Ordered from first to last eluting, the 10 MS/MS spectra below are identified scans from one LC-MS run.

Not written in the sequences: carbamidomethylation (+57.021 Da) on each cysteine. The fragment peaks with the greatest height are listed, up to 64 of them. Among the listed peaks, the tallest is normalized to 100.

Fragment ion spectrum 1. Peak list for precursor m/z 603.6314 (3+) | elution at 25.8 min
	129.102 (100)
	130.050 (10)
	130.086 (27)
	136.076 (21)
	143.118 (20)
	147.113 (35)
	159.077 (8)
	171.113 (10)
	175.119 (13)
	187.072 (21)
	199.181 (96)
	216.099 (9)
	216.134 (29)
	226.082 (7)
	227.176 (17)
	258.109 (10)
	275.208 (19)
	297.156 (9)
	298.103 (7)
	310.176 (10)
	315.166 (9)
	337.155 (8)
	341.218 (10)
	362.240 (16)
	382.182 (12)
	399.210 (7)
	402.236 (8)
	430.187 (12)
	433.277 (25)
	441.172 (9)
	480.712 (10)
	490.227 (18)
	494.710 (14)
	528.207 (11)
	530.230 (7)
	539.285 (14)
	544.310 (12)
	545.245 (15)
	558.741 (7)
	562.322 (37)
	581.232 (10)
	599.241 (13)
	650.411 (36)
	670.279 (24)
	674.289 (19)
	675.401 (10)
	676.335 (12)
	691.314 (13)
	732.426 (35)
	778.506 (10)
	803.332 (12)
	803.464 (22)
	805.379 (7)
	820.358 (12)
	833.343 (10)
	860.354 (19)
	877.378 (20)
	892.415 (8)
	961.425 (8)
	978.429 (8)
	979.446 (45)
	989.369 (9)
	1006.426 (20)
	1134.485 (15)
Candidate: QNRYEEGEAGIEASKK, probability 0.99
Assignments:
- y1-H2O+, 129.102
- y5+, 562.322
- y7+, 732.426
- y1+, 147.113
- internal-SK, 216.134
- y1-NH3+, 130.086
- y4+, 433.277
- y8+, 803.464
- Imm-Y, 136.076
- internal-EG, 187.072
- b7+, 877.378
- b8+, 1006.426
- internal-GI-CO, 143.118
- y2+, 275.208
- b7-NH3+, 860.354
- b5-NH3+, 674.289
- y3+, 362.240
- b4-NH3+, 545.245
- b10+, 1134.485
- b8-H2O++, 494.710
- b5+, 691.314
- b6+, 820.358
- b3-NH3+, 382.182
- y5-H2O+, 544.310
- b7-H2O++, 430.187
- b6-NH3+, 803.332
- internal-GEA, 258.109
- internal-GI, 171.113
- y6+, 675.401
- b5-H2O++, 337.155
- y8++, 402.236
- a8+, 978.429
- internal-AS, 159.077
- b3+, 399.210
- b10-H2O++, 558.741
- b9-H2O++, 530.230
- b2-NH3+, 226.082

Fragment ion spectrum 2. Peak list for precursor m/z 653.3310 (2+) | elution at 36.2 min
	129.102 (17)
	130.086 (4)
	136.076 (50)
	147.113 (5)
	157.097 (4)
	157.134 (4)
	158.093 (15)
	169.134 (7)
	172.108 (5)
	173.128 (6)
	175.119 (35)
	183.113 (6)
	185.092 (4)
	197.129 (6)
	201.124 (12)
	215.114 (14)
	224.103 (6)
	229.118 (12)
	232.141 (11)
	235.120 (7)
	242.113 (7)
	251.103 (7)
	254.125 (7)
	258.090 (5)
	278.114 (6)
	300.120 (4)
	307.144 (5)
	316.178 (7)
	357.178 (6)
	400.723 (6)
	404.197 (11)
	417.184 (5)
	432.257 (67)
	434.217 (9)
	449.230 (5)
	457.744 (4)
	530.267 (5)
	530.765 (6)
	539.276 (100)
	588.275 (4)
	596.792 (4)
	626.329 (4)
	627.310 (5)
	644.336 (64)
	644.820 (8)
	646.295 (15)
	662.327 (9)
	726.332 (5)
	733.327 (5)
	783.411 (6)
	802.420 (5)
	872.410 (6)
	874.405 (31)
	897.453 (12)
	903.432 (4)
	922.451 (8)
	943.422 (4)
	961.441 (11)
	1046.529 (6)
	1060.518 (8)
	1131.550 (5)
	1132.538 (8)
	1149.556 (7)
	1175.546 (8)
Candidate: LDYNRPDSIGR, probability 0.99
Assignments:
- y9++, 539.276
- y4+, 432.257
- y6+, 644.336
- Imm-Y, 136.076
- y1+, 175.119
- b7+, 874.405
- y1-NH3+, 158.093
- y2-NH3+, 215.114
- a2+, 201.124
- b2+, 229.118
- y8-NH3+, 897.453
- y2+, 232.141
- b8+, 961.441
- b5+, 662.327
- internal-YNR, 434.217
- parent-NH3++, 644.820
- y10-NH3+, 1175.546
- y9-NH3+, 1060.518
- y7-NH3+, 783.411
- y9-NH3++, 530.765
- internal-YN, 278.114
- y7++, 400.723
- y8-NH3++, 449.230
- b10+, 1131.550
- y6-NH3+, 627.310
- y10++, 596.792
- y8++, 457.744
- y10-NH3++, 588.275
- internal-PDS, 300.120
- y6-H2O+, 626.329
- b8-H2O+, 943.422

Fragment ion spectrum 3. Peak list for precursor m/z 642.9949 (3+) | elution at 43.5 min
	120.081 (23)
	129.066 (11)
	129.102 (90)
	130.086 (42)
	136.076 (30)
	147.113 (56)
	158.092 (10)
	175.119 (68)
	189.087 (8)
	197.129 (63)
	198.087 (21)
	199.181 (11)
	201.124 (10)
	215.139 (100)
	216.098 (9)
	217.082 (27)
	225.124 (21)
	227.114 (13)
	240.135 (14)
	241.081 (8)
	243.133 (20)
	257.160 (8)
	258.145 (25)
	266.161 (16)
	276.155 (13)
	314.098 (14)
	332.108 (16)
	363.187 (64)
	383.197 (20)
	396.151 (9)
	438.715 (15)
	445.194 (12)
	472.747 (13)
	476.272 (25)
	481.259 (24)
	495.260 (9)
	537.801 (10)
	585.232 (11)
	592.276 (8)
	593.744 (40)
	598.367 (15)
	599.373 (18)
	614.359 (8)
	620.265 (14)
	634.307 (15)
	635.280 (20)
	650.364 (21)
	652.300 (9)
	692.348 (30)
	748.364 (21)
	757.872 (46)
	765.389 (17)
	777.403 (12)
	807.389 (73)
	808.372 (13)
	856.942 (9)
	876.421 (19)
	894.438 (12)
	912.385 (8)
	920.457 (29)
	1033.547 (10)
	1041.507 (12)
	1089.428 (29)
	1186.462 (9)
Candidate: ELEEHKQLLDSEISEK, probability 0.99
Assignments:
- a2+, 215.139
- y1-H2O+, 129.102
- y3+, 363.187
- y1+, 147.113
- y1-NH3+, 130.086
- y6+, 692.348
- y8+, 920.457
- internal-SE, 217.082
- y4+, 476.272
- y2-H2O+, 258.145
- b2-H2O+, 225.124
- b6-H2O+, 748.364
- b2+, 243.133
- b7-H2O+, 876.421
- internal-HK, 266.161
- internal-DSE, 332.108
- b7-H2O++, 438.715
- internal-DSE-H2O, 314.098
- b5-H2O+, 620.265
- y2+, 276.155
- b7+, 894.438
- internal-LDSE, 445.194
- y9+, 1033.547
- internal-IS, 201.124
- b8-H2O++, 495.260
- internal-EEH, 396.151
- internal-KQ, 257.160
- internal-SE-CO, 189.087

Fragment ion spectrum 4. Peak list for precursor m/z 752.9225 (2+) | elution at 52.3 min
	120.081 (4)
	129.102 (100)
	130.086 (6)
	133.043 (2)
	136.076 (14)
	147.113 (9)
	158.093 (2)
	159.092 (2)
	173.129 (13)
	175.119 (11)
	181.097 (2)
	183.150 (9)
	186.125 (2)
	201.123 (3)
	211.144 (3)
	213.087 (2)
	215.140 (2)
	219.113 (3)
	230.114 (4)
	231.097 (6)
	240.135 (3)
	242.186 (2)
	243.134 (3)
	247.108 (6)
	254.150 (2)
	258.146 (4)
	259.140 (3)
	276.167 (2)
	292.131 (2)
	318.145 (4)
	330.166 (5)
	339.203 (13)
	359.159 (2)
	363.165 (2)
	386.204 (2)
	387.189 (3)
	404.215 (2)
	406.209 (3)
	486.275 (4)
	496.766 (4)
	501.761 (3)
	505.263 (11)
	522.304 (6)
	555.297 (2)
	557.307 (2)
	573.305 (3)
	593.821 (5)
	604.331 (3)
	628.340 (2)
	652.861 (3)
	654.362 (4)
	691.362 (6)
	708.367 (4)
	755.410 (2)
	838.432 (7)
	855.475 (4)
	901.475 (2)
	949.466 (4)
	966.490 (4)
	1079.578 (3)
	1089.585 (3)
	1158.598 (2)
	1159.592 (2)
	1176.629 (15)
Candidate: SLKPIQFSVTQEK, probability 0.99
Assignments:
- y1-H2O+, 129.102
- y10+, 1176.629
- a2+, 173.129
- internal-PIQ, 339.203
- y4+, 505.263
- y1+, 147.113
- y7+, 838.432
- y6+, 691.362
- y1-NH3+, 130.086
- y8+, 966.490
- Imm-F, 120.081
- internal-PIQF, 486.275
- y8-NH3+, 949.466
- y2-H2O+, 258.146
- b2+, 201.123
- y3-NH3+, 387.189
- y9+, 1079.578
- y5+, 604.331
- internal-PIQFS, 573.305
- y11++, 652.861
- internal-QFS, 363.165
- y3-H2O+, 386.204
- y10-NH3+, 1159.592
- y3+, 404.215
- internal-TQE, 359.159

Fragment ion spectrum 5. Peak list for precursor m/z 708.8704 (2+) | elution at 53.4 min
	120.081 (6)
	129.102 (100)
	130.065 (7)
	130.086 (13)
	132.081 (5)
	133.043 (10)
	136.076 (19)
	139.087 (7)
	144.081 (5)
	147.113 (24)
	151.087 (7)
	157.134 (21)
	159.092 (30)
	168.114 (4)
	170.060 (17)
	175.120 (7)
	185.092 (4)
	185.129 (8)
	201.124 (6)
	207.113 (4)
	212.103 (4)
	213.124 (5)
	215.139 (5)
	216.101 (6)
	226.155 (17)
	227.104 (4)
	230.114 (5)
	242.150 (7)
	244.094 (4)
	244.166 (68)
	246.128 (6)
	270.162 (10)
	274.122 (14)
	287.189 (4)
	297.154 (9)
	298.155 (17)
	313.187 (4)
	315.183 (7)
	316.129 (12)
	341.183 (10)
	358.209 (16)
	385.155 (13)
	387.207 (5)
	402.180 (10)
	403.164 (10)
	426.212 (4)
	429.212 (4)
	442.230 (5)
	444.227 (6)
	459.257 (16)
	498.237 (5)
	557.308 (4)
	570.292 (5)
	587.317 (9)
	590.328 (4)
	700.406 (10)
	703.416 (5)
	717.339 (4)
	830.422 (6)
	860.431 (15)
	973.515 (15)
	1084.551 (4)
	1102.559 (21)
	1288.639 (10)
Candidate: KWELCLQTNPK, probability 0.99
Assignments:
- y1-H2O+, 129.102
- y2+, 244.166
- Imm-W, 159.092
- y1+, 147.113
- y9+, 1102.559
- b2-NH3+, 298.155
- y2-H2O+, 226.155
- y4+, 459.257
- y3+, 358.209
- y7+, 860.431
- y8+, 973.515
- internal-LC, 274.122
- y1-NH3+, 130.086
- internal-ELC-H2O, 385.155
- internal-WE, 316.129
- Imm-C(cam), 133.043
- y10+, 1288.639
- internal-CLQ, 402.180
- y3-NH3+, 341.183
- internal-ELC, 403.164
- y6+, 700.406
- y5+, 587.317
- internal-LQ, 242.150
- b2+, 315.183
- internal-LC-CO, 246.128
- b6+, 830.422
- b3+, 444.227
- internal-TN, 216.101
- internal-QT, 230.114
- y5-NH3+, 570.292
- y4-NH3+, 442.230
- internal-LCL, 387.207
- b4+, 557.308
- a2+, 287.189
- internal-NP, 212.103
- b5+, 717.339
- y9-H2O+, 1084.551
- internal-WEL, 429.212
- b3-H2O+, 426.212

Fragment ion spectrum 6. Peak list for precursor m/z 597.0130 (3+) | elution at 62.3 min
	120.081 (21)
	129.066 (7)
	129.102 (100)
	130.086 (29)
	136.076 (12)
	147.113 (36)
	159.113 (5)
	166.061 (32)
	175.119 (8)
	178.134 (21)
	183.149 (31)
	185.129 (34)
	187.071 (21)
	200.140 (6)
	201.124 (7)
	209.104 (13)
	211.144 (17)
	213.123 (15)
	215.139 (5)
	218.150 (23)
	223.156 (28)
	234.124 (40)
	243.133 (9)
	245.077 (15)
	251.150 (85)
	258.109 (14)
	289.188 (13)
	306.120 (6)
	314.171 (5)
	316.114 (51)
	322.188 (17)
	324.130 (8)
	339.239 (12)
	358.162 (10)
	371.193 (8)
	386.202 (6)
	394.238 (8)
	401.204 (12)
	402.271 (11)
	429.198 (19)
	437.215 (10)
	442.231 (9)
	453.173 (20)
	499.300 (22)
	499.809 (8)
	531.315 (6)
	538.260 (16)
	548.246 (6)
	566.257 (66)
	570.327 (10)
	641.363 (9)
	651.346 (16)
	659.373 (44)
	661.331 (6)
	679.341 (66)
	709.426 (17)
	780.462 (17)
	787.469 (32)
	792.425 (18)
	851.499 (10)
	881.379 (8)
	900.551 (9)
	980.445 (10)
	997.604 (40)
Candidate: LHADEIIPLKGAELAAK, probability 0.99
Assignments:
- y1-H2O+, 129.102
- b2+, 251.150
- b5+, 566.257
- b6+, 679.341
- internal-ADE, 316.114
- y7+, 659.373
- y10+, 997.604
- y1+, 147.113
- internal-LA, 185.129
- y8+, 787.469
- internal-IP-CO, 183.149
- y1-NH3+, 130.086
- a2+, 223.156
- y2+, 218.150
- internal-AD, 187.071
- internal-HADE, 453.173
- internal-ADEI, 429.198
- b7+, 792.425
- internal-IP, 211.144
- b3+, 322.188
- a6+, 651.346
- a5+, 538.260
- internal-DE, 245.077
- internal-GAE, 258.109
- internal-HA, 209.104
- y3+, 289.188
- internal-PLK, 339.239
- y4+, 402.271
- internal-DEI, 358.162
- b4+, 437.215
- y9+, 900.551
- y7-H2O+, 641.363
- internal-EI, 243.133
- y8++, 394.238
- internal-HAD, 324.130
- internal-GAEL, 371.193
- internal-GA, 129.066
- y2-NH3+, 201.124
- b5-H2O+, 548.246
- b6-H2O+, 661.331
- y2-H2O+, 200.140
- y5+, 531.315
- internal-KGAE, 386.202
- internal-EI-CO, 215.139
- internal-AEL, 314.171

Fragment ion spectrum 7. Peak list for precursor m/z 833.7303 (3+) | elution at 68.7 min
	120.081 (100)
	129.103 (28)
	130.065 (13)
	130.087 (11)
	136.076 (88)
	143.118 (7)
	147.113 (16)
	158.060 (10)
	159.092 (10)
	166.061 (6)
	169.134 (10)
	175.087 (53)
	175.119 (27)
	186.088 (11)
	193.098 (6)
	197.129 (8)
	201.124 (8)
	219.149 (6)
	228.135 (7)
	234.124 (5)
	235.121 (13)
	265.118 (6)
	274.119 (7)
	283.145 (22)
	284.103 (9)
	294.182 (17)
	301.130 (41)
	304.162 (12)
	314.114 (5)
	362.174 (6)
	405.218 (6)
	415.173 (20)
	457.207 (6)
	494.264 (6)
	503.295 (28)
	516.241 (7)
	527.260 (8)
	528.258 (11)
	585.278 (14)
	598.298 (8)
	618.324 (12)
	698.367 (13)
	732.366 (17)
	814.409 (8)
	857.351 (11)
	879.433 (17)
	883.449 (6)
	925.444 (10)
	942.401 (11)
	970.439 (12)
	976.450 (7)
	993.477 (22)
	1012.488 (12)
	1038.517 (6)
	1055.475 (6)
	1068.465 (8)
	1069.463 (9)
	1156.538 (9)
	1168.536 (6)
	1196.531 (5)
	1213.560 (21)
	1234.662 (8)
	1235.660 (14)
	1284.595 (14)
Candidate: YHQEANGGIFVDIINDDAHDAGK, probability 0.90
Assignments:
- Imm-F, 120.081
- Imm-Y, 136.076
- b2+, 301.130
- y1-H2O+, 129.103
- y1+, 147.113
- b9+, 970.439
- y9+, 942.401
- y1-NH3+, 130.087
- b8+, 857.351
- y6+, 598.298
- y5+, 527.260
- internal-GGI, 228.135
- y10+, 1055.475
- y11+, 1168.536
- internal-FVD, 362.174

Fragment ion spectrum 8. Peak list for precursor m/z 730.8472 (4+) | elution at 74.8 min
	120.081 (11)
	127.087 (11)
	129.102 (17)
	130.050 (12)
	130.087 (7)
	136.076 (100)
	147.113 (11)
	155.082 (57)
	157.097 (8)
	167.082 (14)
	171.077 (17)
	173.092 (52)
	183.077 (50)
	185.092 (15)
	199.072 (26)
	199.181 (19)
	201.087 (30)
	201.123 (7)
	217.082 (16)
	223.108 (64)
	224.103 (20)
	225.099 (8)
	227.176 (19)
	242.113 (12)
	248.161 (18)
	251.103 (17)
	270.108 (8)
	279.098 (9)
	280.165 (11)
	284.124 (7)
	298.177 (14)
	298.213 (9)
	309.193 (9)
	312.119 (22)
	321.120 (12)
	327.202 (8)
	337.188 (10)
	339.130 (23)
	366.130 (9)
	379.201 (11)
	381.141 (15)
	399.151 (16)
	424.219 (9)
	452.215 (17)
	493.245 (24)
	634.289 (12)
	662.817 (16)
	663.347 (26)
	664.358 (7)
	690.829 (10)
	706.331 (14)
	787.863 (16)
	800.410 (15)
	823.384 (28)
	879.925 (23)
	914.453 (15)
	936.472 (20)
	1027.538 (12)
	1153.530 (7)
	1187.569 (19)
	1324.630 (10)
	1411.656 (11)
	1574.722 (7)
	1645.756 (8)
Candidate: EAESYDGPSIIIAYSHCINHGINMTK, probability 0.99
Assignments:
- Imm-Y, 136.076
- internal-SY-CO, 223.108
- internal-GP, 155.082
- a2+, 173.092
- b2-H2O+, 183.077
- b2+, 201.087
- y14++, 823.384
- y6+, 663.347
- internal-ES-H2O, 199.072
- y4+, 493.245
- y15++, 879.925
- b3-H2O+, 312.119
- y16++, 936.472
- internal-GPS-H2O, 224.103
- internal-II, 227.176
- y10+, 1187.569
- internal-II-CO, 199.181
- y2+, 248.161
- internal-SY, 251.103
- y1-H2O+, 129.102
- internal-ES, 217.082
- y13++, 787.863
- y11++, 662.817
- b4-H2O+, 399.151
- internal-PS, 185.092
- y7+, 800.410
- y8+, 914.453
- y12++, 706.331
- internal-PSI, 298.177
- internal-PS-H2O, 167.082
- y9+, 1027.538
- internal-GPS, 242.113
- y12+, 1411.656
- y1+, 147.113
- y3+, 379.201
- internal-PSI-H2O, 280.165
- internal-GP-CO, 127.087
- y11+, 1324.630
- internal-IIA, 298.213
- internal-SYD, 366.130
- internal-YD, 279.098
- internal-SH, 225.099
- internal-DGP, 270.108
- y14+, 1645.756
- internal-PS-CO, 157.097
- y13+, 1574.722
- y1-NH3+, 130.087
- internal-SI, 201.123

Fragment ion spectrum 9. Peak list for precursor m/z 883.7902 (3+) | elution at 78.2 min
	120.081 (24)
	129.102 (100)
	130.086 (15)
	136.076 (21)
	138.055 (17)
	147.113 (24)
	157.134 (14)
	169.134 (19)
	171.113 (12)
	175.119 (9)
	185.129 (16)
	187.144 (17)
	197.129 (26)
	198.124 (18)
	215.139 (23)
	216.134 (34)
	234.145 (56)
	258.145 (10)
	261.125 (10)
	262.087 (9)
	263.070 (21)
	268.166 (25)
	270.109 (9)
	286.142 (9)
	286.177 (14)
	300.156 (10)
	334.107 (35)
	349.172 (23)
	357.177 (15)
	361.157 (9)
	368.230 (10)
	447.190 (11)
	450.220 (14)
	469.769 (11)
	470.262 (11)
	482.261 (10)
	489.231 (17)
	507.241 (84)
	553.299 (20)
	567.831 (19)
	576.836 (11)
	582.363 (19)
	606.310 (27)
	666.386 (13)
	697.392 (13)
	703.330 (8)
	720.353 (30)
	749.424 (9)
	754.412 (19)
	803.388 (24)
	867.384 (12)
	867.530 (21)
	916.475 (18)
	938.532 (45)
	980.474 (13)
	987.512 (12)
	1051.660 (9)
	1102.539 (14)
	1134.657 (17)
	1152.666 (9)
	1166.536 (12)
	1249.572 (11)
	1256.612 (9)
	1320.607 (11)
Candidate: LGSKPVDGLALTLAM[Oxidation]DALM[Oxidation]NVGTDSK, probability 0.99
Assignments:
- y1-H2O+, 129.102
- y5+, 507.241
- y2+, 234.145
- b10+, 938.532
- internal-AM[Oxidation]D, 334.107
- y2-H2O+, 216.134
- y7+, 720.353
- y6+, 606.310
- internal-PV, 197.129
- internal-ALT-H2O, 268.166
- y8-CH4SO+, 803.388
- y1+, 147.113
- y3+, 349.172
- internal-LT, 215.139
- internal-M[Oxidation]D, 263.070
- internal-PVDGLA, 553.299
- b12-H2O++, 567.831
- internal-PV-CO, 169.134
- b8+, 754.412
- b6+, 582.363
- y9-CH4SO+, 916.475
- y5-H2O+, 489.231
- b12-H2O+, 1134.657
- internal-LT-CO, 187.144
- internal-LA, 185.129
- internal-DGLA, 357.177
- y1-NH3+, 130.086
- y4+, 450.220
- internal-ALT, 286.177
- y11-CH4SO+, 1102.539
- internal-LA-CO, 157.134
- y9+, 980.474
- b7+, 697.392
- y10-CH4SO+, 987.512
- b2+, 171.113
- y11+, 1166.536
- y8+, 867.384
- b10++, 469.769
- internal-LAM[Oxidation]D, 447.190
- b12++, 576.836
- y12-CH4SO+, 1249.572
- y13-CH4SO+, 1320.607
- b3+, 258.145
- internal-LM[Oxidation], 261.125
- internal-DAL, 300.156
- internal-PVDGL, 482.261
- b4-H2O+, 368.230
- b12+, 1152.666
- internal-M[Oxidation]N, 262.087
- internal-DGL, 286.142
- internal-M[Oxidation]NV, 361.157
- y7-NH3+, 703.330

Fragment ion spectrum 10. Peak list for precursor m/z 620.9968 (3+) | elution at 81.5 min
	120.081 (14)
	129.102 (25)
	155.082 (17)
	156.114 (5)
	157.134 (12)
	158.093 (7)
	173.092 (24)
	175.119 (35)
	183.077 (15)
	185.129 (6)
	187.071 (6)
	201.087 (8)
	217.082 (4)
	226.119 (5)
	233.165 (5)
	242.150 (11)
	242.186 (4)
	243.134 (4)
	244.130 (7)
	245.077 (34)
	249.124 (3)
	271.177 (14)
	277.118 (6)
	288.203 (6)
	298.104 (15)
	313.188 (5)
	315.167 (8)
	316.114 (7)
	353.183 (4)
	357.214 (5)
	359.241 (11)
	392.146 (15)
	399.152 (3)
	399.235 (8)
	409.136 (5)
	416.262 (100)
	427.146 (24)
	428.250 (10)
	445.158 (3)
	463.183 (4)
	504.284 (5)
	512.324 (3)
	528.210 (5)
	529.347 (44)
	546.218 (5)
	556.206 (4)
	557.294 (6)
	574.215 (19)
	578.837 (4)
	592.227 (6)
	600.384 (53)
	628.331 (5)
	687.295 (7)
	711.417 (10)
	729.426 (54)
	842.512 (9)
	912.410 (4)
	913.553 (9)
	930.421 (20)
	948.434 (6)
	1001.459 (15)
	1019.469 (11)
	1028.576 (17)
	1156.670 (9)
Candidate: EADEFIKDAIEALGAIR, probability 0.99
Assignments:
- y4+, 416.262
- y7+, 729.426
- y6+, 600.384
- y5+, 529.347
- y1+, 175.119
- internal-DE, 245.077
- b4-H2O+, 427.146
- a2+, 173.092
- b8-H2O+, 930.421
- b5-H2O+, 574.215
- y10+, 1028.576
- b2-H2O+, 183.077
- b3-H2O+, 298.104
- internal-DEF, 392.146
- b9-H2O+, 1001.459
- Imm-F, 120.081
- y2-NH3+, 271.177
- internal-AI-CO, 157.134
- internal-ALG, 242.150
- y3+, 359.241
- b9+, 1019.469
- y7-H2O+, 711.417
- internal-IKDA, 428.250
- y9+, 913.553
- y11+, 1156.670
- y8+, 842.512
- y4-NH3+, 399.235
- b2+, 201.087
- internal-KDA, 315.167
- b6-H2O+, 687.295
- y1-NH3+, 158.093
- b3+, 316.114
- internal-KD, 244.130
- y2+, 288.203
- internal-EF, 277.118
- b5+, 592.227
- internal-AI, 185.129
- b8+, 948.434
- internal-AD, 187.071
- internal-ALGA, 313.188
- internal-FIKD, 504.284
- internal-IKD, 357.214
- internal-IE, 243.134
- internal-IK, 242.186
- y11++, 578.837
- internal-ADEF, 463.183
- internal-DE-CO, 217.082
- b4+, 445.158
- y5-NH3+, 512.324
- internal-EF-CO, 249.124

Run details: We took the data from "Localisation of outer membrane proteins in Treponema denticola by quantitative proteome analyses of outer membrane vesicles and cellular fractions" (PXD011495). Sample from Treponema denticola ATCC 35405. Sample details: strain: ATCC 35405. The enzyme used for digestion was trypsin. MS2 spectra: HCD, acquired on Q Exactive.